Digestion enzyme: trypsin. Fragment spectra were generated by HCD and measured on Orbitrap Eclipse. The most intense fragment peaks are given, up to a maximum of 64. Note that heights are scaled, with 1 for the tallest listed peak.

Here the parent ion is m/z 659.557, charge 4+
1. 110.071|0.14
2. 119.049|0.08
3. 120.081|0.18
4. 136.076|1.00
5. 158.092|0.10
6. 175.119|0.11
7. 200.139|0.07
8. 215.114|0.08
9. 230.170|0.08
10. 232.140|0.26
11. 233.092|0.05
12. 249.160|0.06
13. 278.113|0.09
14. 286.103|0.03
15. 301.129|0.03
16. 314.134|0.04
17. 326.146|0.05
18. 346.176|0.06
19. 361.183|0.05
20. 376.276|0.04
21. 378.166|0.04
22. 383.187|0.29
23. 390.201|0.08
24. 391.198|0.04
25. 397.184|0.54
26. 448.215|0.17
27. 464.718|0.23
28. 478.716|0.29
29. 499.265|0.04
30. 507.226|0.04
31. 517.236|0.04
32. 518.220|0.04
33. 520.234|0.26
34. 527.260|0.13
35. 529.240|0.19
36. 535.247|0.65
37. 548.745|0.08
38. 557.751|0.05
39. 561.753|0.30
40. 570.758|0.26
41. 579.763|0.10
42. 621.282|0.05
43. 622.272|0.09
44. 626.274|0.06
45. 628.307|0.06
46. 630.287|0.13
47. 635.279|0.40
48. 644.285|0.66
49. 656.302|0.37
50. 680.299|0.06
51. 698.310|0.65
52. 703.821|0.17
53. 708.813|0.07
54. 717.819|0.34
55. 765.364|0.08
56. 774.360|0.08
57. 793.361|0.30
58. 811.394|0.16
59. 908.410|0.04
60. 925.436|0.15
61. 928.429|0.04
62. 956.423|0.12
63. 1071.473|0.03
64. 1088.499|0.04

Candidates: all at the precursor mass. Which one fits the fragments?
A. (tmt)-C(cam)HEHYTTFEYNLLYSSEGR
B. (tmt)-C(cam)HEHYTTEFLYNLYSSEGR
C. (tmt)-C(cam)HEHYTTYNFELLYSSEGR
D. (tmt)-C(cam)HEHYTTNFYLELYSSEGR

Best fit: B

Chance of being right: 99%
Matched peaks: 110.071 [imm(H)] | 120.081 [imm(F)] | 136.076 [imm(Y)] | 158.092 [y1-17] | 175.119 [y1] | 215.114 [y2-17] | 230.170 [intact tag] | 232.140 [y2] | 278.113 [int(YN)] | 301.129 [int(HY)] | 361.183 [y3] | 378.166 [int(TEF)] | 390.201 [b1] | 391.198 [int(LYN)] | 397.184 [b4(2+)] | 448.215 [y4] | 478.716 [b5(2+)] | 499.265 [a2] | 517.236 [y5-18] | 518.220 [y5-17] | 520.234 [b6-18(2+)] | 527.260 [b2] | 529.240 [b6(2+)] | 535.247 [y5] | 570.758 [b7-18(2+)] | 579.763 [b7(2+)] | 628.307 [a3] | 635.279 [b8-18(2+)] | 644.285 [b8(2+)] | 656.302 [b3] | 680.299 [y6-18] | 698.310 [y6] | 708.813 [b9-18(2+)] | 717.819 [b9(2+)] | 765.364 [a4] | 774.360 [b10(2+)] | 793.361 [b4] | 811.394 [y7] | 908.410 [y8-17] | 925.436 [y8] | 928.429 [a5] | 956.423 [b5] | 1071.473 [y9-17] | 1088.499 [y9]